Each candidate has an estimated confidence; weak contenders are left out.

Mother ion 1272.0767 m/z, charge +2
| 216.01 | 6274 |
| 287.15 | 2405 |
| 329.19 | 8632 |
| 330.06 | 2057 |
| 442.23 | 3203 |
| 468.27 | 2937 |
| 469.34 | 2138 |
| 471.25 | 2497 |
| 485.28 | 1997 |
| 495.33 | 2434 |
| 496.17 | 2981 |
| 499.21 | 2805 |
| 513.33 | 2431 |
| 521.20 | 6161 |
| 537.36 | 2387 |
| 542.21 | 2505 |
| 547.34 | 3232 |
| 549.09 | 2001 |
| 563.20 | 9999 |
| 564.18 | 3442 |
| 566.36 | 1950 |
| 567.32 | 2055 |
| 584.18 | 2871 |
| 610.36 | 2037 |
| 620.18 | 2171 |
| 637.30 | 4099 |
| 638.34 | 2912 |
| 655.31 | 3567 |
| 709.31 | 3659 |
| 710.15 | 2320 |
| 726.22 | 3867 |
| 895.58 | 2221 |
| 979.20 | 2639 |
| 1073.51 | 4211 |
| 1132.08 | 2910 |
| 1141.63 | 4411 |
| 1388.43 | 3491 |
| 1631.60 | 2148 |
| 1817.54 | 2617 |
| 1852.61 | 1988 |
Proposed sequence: TNLLAAAAGENEEWTDMYPTM(+15.99)AK
Est. probability: 0.60
Next best: TNLLAAAAGENEEWTDM(+15.99)YPTMAK - 0.35
Protein match: Rubredoxin (HMPREF0389_01209, D6GSX2)
Protein positions: 78-100
Precursor neutral mass: 2542.139 Da
Assigned peaks for the first candidate:
| 216.01 | 6274 | [b2]
| 287.15 | 2405 | [?]
| 329.19 | 8632 | [b3]
| 330.06 | 2057 | [?]
| 442.23 | 3203 | [b4]
| 468.27 | 2937 | [?]
| 469.34 | 2138 | [?]
| 471.25 | 2497 | [?]
| 485.28 | 1997 | [a5]
| 495.33 | 2434 | [b5-H2O]
| 496.17 | 2981 | [b5-NH3]
| 499.21 | 2805 | [?]
| 513.33 | 2431 | [b5]
| 521.20 | 6161 | [?]
| 537.36 | 2387 | [?]
| 542.21 | 2505 | [?]
| 547.34 | 3232 | [?]
| 549.09 | 2001 | [?]
| 563.20 | 9999 | [y5]
| 564.18 | 3442 | [y5 13C]
| 566.36 | 1950 | [b6-H2O]
| 567.32 | 2055 | [b6-NH3]
| 584.18 | 2871 | [b6]
| 610.36 | 2037 | [?]
| 620.18 | 2171 | [?]
| 637.30 | 4099 | [b7-H2O]
| 638.34 | 2912 | [?]
| 655.31 | 3567 | [b7]
| 709.31 | 3659 | [b8-NH3]
| 710.15 | 2320 | [?]
| 726.22 | 3867 | [y6 or b8]
| 895.58 | 2221 | [b10-NH3]
| 979.20 | 2639 | [?]
| 1073.51 | 4211 | [y9]
| 1132.08 | 2910 | [?]
| 1141.63 | 4411 | [?]
| 1388.43 | 3491 | [y11]
| 1631.60 | 2148 | [y13]
| 1817.54 | 2617 | [y15]
| 1852.61 | 1988 | [?]

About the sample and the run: Taxonomy: Filifactor alocis. Proteins were cut into peptides with trypsin. Instrument used: Orbitrap Fusion. Fragmentation used: HCD. The fragment scans are low resolution (about ±0.5 m/z).